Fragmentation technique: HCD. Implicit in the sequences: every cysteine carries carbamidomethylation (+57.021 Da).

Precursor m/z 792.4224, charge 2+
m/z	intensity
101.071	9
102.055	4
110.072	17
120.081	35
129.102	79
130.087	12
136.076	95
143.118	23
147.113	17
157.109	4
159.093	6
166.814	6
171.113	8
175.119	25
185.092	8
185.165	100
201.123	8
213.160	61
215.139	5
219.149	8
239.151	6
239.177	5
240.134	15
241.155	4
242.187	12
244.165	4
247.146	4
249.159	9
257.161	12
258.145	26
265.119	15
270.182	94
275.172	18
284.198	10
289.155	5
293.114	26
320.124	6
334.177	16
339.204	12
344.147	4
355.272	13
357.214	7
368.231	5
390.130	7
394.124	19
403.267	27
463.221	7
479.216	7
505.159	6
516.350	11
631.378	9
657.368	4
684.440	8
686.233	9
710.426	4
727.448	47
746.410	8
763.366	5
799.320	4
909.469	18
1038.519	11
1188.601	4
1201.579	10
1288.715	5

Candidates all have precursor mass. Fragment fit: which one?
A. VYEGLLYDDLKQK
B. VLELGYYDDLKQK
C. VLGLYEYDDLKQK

Option C. Matching the b and y ions to the spectrum gives 7 for A, 8 for B and 11 for C.

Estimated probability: 0.99
Peak annotations:
* 101.071 = immonium Q
* 102.055 = immonium E
* 129.102 = y1-H2O
* 130.087 = y1-NH3
* 136.076 = immonium Y
* 143.118 = int. LG-CO
* 147.113 = y1
* 171.113 = int. LG
* 185.165 = a2
* 213.160 = b2
* 242.187 = a3
* 257.161 = y2-H2O
* 258.145 = y2-NH3
* 265.119 = int. YE-CO
* 270.182 = b3
* 275.172 = y2
* 284.198 = int. LGL
* 293.114 = int. YE
* 334.177 = int. GLY
* 344.147 = int. DDL
* 357.214 = int. DLK
* 394.124 = int. YDD
* 403.267 = y3
* 463.221 = int. GLYE
* 516.350 = y4
* 631.378 = y5
* 657.368 = b6-H2O
* 746.410 = y6
* 909.469 = y7
* 1038.519 = y8
* 1201.579 = y9